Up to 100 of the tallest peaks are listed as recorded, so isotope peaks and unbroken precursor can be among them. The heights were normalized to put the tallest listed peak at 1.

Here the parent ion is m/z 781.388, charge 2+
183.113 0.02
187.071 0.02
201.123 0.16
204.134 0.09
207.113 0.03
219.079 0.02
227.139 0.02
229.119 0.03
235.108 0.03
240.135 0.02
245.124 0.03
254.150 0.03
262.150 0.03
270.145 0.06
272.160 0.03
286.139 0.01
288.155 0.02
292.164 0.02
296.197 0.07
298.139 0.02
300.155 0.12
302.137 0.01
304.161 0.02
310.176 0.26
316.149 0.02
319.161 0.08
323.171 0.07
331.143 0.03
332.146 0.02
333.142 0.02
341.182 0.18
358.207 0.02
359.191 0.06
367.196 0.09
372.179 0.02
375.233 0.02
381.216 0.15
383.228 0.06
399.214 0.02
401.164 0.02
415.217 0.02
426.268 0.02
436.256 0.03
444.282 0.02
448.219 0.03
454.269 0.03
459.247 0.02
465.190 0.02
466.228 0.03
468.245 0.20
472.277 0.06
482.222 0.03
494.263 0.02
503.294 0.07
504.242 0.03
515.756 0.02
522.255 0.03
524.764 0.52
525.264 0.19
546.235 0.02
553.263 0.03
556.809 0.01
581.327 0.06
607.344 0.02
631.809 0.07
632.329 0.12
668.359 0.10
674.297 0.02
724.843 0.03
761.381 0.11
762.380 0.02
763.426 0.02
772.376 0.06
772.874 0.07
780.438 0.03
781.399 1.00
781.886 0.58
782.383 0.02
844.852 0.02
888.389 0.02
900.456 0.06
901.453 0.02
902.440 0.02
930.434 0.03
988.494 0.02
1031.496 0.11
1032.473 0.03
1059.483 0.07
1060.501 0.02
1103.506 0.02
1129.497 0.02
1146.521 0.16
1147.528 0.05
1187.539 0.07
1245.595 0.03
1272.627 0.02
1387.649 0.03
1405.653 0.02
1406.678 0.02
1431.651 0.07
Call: LGEVDMREEQLSR, 0.99
Modified residues: none | Molecular formula: C63H108N20O24S | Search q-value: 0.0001 | Taxon: Leishmania mexicana | Neutral mass: 1560.761 Da
Fragment matches: 524.76 y8++, 525.26 y8++ isotope, 201.12 int LS, 1146.52 y9-NH3+, 381.22 b4-H2O+, 300.16 b3+, 632.33 y5+, 1031.50 y8-NH3+, 761.38 y6+, 503.29 y4+, 772.87 parent-NH3++, 631.81 y10++, 1059.48 b9+, 1431.65 y12-NH3+, 1187.54 b10+, 900.46 y7-NH3+, 772.38 parent-H2O++, 1147.53 y9-NH3+ isotope, 245.12 y2-NH3+, 1245.60 y10-NH3+, 930.43 b8+, 1387.65 b12+, 262.15 y2+, 272.16 a3+, 724.84 y12++, 229.12 int EV, 762.38 y6+ isotope, 183.11 int LS-H2O, 187.07 int GE, 459.25 y7++, 901.45 y7-NH3+ isotope, 902.44 a8+, 515.76 y8-H2O++, 375.23 y3+, 358.21 y3-NH3+, 401.16 int GEVD, 546.24 int MREE, 286.14 int GEV

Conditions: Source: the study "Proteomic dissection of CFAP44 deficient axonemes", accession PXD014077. In terms of species, the sample is from Leishmania mexicana MHOM/GT/2001/U1103. Recorded for this sample: strain: MHOM/GT/2001/U1103 Cas9 T7; material: flagellar skeletons (axonemes) of promastigotes; genotype: parental (Cas9 T7); extract: detergent- and salt-insoluble flagellar skeleton fraction. Proteins were digested with trypsin. Mass spectrometer: Q Exactive. Fragmentation method: HCD.